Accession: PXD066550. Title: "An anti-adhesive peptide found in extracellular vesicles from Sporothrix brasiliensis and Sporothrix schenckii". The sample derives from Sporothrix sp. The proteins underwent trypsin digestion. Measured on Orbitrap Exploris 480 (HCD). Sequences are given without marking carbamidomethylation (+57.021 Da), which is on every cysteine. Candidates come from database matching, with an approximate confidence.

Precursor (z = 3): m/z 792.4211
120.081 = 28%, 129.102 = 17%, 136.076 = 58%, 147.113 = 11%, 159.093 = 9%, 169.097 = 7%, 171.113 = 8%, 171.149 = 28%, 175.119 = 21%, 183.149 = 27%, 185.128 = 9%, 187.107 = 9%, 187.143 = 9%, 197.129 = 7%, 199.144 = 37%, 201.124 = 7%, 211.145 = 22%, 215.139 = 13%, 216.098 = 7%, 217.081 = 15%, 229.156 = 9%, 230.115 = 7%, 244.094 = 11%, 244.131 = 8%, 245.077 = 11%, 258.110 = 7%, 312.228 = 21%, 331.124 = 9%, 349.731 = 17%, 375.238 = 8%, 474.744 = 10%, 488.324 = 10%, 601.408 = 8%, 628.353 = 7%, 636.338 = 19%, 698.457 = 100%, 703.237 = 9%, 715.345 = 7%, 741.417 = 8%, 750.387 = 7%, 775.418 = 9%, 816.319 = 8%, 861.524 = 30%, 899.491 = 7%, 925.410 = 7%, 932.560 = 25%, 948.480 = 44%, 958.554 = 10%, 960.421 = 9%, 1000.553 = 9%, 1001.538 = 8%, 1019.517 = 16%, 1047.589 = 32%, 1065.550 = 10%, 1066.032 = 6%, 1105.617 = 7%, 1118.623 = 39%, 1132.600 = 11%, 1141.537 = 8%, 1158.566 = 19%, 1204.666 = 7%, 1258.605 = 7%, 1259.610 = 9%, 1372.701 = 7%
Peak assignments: imm Y = 136.076, int(VA) = 171.113, a2 = 171.149, y1 = 175.119, int(PL-CO) = 183.149, b2 = 199.144, int(LS) = 201.124, int(PL) = 211.145, int(NT) = 216.098, int(QD) = 244.094, int(ADA) = 258.110, b3 = 312.228, int(DNT) = 331.124, y6^2 = 349.731, y3 = 375.238, y4 = 488.324, y5 = 601.408, y6 = 698.457, b7 = 741.417, y7 = 861.524, y8 = 932.560, y9 = 1047.589, y10 = 1118.623, b11-NH3 = 1141.537, b11 = 1158.566
Plausible peptides:
  VVLVDNTSSQDVADAYPLILSR	99%
Elemental formula: C104H171N27O36
Intensity explained: 58%
Backbone bonds with an ion: 13 of 21
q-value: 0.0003
Neutral mass: 2374.241 Da
Order not shown by the fragments: V4-T7, S8-D11, L20-S21